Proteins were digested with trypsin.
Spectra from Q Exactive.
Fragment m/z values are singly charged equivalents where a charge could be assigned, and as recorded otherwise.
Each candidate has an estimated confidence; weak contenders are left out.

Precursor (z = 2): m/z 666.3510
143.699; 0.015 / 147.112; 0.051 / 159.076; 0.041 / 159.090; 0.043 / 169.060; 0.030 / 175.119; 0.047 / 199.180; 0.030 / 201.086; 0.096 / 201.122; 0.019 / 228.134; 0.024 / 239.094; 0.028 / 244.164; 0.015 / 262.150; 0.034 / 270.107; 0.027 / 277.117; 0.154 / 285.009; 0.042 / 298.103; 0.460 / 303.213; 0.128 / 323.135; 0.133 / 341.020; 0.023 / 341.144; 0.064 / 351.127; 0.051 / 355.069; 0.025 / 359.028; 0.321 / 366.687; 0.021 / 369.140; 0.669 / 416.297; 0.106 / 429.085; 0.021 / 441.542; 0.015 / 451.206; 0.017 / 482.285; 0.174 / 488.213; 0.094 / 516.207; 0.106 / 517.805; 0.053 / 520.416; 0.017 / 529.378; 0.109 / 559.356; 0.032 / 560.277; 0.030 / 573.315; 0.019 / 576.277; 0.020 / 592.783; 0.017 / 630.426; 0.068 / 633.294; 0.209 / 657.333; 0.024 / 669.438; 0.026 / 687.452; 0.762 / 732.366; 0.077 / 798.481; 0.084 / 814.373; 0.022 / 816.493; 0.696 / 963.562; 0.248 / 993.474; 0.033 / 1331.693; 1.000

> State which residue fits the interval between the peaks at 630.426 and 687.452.
Taking the difference yields 57.026, in agreement with glycine (G), residue mass 57.021.

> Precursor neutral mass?
In daltons, 1330.687, from (m/z − 1.00728) × 2.

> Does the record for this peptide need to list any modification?
Yes. What should be reported: cyclisation to pyroglutamate on the N-terminus.

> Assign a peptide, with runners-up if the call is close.
[Gln->pyro-Glu]-QGEAFEGTLIRK (almost certain, 99%)

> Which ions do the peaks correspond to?
y1 (147.112), int GT (159.076), b2 (169.060), int EA (201.086), a3 (270.107), int FE (277.117), b3 (298.103), y2 (303.213), a4 (341.144), b4-H2O (351.127), b4 (369.140), y3 (416.297), y8++ (482.285), a5 (488.213), b5 (516.207), y9++ (517.805), y4 (529.378), y10-H2O++ (573.315), y5 (630.426), y6-H2O (669.438), y6 (687.452), y7-H2O (798.481), y7 (816.493), y8 (963.562), p (1331.693)

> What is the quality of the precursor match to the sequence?
Theoretical m/z 666.3513; mass error -0.5 ppm.

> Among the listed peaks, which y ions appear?
y1, y2, y3, y4, y5, y6, y7, y8 and y9.